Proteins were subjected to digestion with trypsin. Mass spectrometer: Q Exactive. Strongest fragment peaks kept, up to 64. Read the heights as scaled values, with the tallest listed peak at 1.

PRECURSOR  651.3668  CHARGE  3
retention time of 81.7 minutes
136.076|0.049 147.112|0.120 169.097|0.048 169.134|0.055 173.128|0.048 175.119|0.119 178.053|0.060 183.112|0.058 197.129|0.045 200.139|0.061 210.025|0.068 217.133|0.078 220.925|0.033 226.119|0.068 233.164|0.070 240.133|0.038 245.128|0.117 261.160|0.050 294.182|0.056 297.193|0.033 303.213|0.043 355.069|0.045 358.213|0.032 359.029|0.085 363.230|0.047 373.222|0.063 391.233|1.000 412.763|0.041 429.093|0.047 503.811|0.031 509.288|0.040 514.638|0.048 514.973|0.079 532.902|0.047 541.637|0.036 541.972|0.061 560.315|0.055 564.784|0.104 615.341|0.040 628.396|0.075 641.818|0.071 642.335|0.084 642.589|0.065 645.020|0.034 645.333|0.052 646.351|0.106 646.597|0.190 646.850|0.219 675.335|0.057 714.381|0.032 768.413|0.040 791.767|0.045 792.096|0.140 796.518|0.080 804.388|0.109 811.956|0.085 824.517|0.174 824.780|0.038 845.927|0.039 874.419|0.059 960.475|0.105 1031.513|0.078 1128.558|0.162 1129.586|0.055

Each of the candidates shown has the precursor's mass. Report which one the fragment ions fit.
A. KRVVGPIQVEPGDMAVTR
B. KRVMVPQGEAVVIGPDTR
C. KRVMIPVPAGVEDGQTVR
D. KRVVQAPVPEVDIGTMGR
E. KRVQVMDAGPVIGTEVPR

Final answer: C, KRVMIPVPAGVEDGQTVR. Series b and y, matched ions: 1 for A, 1 for B, 12 for C, 1 for D and 1 for E.

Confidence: 90%
Peak annotations: y_1 at 175.12, internal-PAG at 226.12, internal-PVP at 294.18, y_3-NH3 at 358.21, b_6^2 at 363.23, b_7^2 at 412.76, y_5 at 560.32, y_11^2 at 564.78, b_5 at 628.40, y_6 at 675.34, a_7 at 796.52, y_7 at 804.39, b_7 at 824.52, y_9 at 960.48, y_10 at 1031.51, y_11 at 1128.56